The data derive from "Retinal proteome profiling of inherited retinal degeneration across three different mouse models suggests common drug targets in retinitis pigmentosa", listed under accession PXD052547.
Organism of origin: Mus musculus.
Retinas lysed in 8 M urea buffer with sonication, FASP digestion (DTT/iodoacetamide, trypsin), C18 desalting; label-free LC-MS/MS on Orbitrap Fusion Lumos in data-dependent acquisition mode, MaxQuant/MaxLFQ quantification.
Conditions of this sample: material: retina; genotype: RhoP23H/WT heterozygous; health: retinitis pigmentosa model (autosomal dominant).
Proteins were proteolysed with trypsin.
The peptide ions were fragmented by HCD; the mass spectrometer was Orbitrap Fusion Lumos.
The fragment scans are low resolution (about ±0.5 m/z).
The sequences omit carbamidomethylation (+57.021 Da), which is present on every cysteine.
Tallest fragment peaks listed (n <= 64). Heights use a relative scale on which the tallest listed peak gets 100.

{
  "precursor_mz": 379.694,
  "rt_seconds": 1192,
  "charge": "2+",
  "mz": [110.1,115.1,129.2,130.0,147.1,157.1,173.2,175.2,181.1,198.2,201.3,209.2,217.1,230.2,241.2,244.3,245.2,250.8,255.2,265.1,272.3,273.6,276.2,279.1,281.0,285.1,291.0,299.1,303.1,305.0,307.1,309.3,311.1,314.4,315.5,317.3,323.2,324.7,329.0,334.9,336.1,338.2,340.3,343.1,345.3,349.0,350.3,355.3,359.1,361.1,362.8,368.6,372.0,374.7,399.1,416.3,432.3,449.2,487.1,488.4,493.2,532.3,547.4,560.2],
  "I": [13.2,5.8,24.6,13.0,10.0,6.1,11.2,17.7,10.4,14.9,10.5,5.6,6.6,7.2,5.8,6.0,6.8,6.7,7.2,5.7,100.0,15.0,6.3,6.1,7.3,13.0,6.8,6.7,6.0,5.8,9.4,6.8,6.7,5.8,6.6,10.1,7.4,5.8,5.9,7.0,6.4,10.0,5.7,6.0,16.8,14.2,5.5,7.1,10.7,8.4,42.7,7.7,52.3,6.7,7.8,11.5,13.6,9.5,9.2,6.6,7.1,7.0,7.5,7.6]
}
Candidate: SSPAGSPR
ID confidence: fairly confident
Molecular formula: C30H51N11O12; Theoretical neutral mass: 757.3719 Da; Explained intensity: 22%; Species: Mus musculus; Observed mass: 757.373 Da; Residues whose order the peaks leave open: S1-A4, S6-R8
Ions assigned:
- a2, 147.1
- y1 or b2, 175.2
- y2 or b3, 272.3
- y3, 359.1
- y4, 416.3
- b6 or y5, 487.1